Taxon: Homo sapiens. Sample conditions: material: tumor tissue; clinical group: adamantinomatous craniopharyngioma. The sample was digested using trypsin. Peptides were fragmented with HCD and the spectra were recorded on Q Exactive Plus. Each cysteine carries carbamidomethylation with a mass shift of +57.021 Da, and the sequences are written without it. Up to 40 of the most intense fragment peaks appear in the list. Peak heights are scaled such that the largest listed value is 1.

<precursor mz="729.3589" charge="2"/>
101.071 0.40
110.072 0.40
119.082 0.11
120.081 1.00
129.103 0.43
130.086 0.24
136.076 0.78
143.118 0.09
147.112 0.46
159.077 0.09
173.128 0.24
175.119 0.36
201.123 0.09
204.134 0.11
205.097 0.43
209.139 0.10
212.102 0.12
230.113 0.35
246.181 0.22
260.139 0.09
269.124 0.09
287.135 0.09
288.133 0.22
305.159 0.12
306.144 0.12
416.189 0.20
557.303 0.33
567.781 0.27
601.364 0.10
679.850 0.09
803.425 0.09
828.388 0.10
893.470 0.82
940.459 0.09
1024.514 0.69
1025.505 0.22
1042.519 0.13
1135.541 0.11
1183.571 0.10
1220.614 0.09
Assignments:
- imm. Q, 101.071
- imm. F, 120.081
- y1-H2O, 129.103
- y1-NH3, 130.086
- imm. Y, 136.076
- y1, 147.112
- internal GT, 159.077
- b2, 205.097
- internal TQ-H2O, 212.102
- internal TQ, 230.113
- y2, 246.181
- internal GTQ-H2O, 269.124
- internal GTQ, 287.135
- b3-H2O, 288.133
- b3, 306.144
- b4-H2O, 416.189
- y9-H2O++, 567.781
- y5, 601.364
- y7, 893.470
- y8, 1024.514
- y9-NH3, 1135.541
Shortlist:
#1 FGTQMYEQQVVK, probability 99%
Mods: none
Molecular formula: C65H100N16O20S
Calculated mass: 1456.7021 Da
Precursor error: +0.8 ppm
Intensity explained: 71%
Bonds covered: 7 of 11
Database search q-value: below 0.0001
Protein match: ATP-dependent RNA helicase DHX58 (DHX58, Q96C10)
Location: 253-264
Organism: Homo sapiens
Neutral mass: 1456.703 Da
Order taken from the database: F1-G2, Y6-E7, Q8-V10